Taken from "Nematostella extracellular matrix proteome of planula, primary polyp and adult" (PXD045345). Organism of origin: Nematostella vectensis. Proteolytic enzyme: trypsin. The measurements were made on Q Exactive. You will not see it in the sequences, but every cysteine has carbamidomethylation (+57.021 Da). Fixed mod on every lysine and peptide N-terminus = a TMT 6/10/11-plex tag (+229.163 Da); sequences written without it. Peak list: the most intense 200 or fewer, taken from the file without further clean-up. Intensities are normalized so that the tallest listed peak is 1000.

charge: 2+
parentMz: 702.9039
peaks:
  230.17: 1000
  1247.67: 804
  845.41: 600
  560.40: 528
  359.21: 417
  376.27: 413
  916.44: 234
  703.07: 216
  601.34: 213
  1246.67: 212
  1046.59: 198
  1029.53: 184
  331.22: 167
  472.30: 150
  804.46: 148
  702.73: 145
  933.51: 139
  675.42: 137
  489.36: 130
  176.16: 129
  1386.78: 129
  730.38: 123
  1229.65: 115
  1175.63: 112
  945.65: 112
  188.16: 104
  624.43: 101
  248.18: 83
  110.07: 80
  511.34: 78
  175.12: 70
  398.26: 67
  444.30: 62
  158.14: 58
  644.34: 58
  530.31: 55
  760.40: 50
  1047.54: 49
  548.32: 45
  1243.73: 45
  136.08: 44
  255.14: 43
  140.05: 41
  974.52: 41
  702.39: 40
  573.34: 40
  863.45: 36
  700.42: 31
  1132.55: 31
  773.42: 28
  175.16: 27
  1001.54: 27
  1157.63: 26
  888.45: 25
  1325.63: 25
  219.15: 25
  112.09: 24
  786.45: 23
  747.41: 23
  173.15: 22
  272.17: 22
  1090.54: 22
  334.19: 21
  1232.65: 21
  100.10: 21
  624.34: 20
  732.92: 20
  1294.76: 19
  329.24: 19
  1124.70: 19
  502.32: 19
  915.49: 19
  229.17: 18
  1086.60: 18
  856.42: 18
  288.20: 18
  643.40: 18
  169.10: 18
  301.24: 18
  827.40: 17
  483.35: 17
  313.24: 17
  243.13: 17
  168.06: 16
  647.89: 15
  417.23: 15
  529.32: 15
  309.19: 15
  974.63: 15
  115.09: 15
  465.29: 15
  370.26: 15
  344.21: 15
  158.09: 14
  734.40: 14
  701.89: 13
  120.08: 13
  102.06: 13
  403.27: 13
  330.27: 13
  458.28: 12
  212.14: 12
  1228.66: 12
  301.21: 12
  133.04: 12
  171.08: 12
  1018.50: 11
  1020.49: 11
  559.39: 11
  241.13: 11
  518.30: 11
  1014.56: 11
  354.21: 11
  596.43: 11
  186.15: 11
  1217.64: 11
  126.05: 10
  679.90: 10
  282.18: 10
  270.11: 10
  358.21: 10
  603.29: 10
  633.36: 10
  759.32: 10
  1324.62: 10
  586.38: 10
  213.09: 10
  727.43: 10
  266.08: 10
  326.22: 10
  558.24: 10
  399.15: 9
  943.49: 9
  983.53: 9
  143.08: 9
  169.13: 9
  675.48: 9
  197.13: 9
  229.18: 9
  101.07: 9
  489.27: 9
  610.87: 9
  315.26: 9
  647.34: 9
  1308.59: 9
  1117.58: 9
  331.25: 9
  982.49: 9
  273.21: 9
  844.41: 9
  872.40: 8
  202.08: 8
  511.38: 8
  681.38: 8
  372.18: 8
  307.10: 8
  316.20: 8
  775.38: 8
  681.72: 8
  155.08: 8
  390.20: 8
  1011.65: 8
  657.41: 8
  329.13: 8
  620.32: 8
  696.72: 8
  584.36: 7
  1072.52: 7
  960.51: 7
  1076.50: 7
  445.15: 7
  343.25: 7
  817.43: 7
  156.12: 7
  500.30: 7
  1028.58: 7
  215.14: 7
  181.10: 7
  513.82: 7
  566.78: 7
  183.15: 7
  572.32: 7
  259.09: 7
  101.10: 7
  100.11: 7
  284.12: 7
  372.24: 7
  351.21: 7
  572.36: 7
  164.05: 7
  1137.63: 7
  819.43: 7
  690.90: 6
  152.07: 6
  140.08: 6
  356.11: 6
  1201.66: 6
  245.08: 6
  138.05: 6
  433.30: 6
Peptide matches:
- ELEEDALK - 0.99
Modifications: only the fixed ones
Elemental formula: C56[13C]8H107N11[15N]2O21
Share of listed intensity explained: 52%
Protein: Uncharacterized protein (NEMVEDRAFT_v1g222913, A7T688)
Residues: 180-187
Organism: Nematostella vectensis
Neutral mass: 1403.793 Da
Residues whose order the peaks leave open: none
Annotated peaks:
imm E	102.06
int LE-CO	215.14
tag ion	230.17
int LE	243.13
int ED	245.08
int EE	259.09
a1	331.22
b1	359.21
int LEE	372.18
y1	376.27
a2	444.30
int EEDA	445.15
b2	472.30
y2	489.36
y3	560.40
a3	573.34
b3	601.34
y4-H2O	657.41
y4	675.42
a4	702.39
b4	730.38
y5-H2O	786.45
y5	804.46
b5-H2O	827.40
b5	845.41
a6	888.45
y6-H2O	915.49
b6	916.44
y6	933.51
a7	1001.54
y7-H2O	1028.58
b7	1029.53
y7	1046.59